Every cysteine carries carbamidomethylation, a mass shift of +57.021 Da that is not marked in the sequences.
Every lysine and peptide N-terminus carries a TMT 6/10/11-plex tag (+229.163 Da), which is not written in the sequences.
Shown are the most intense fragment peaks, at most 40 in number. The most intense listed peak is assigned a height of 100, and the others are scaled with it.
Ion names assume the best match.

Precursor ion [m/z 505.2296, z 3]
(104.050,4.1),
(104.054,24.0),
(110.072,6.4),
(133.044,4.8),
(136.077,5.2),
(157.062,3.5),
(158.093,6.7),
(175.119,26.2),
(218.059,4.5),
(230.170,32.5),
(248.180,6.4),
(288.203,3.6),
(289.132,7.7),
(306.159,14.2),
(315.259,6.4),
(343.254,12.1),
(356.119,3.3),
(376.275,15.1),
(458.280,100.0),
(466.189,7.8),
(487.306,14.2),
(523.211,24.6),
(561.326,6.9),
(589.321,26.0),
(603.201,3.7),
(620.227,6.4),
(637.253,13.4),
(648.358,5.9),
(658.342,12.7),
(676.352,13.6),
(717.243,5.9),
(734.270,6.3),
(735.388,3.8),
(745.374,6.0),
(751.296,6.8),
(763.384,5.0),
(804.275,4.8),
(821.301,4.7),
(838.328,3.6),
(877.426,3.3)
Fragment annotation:
mz,ion
175.119,y1 +R
306.159,y2 +M
466.189,y3 +C
523.211,y4 +G
637.253,y5 +N
751.296,y6 +N
838.328,y7 +S
343.254,b1 +I
458.280,b2 +D
589.321,b3 +M
676.352,b4 +S
763.384,b5 +S
877.426,b6 +N
158.093,y1-17
289.132,y2-17
620.227,y5-17
734.270,y6-17
821.301,y7-17
658.342,b4-18
745.374,b5-18
315.259,a1
561.326,a3
648.358,a4
735.388,a5
218.059,internal-GC
104.054,imm(M)
133.044,imm(C(cam))
230.170,whole tag
Assignment: IDMSSNNGCMR
Estimated confidence: firm
Close rivals: none
Modifications: only the fixed ones; Formula: C55[13C]4H101N18[15N]O21S3; Calculated mass: 1512.6686 Da; Precursor error: -1.1 ppm; Backbone bonds with an ion: 10 of 10; Organism: Mus musculus; Order not shown by the fragments: none

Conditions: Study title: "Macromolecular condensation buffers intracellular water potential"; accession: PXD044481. The sample derives from Mus musculus. Sample details: material: primary lung fibroblasts; tmt channels: control, hypoosmotic, hyperosmotic, low temperature, high temperature (duplicates) mixed in one run. For digestion, trypsin was used. Acquisition details: instrument Q Exactive, fragmentation HCD.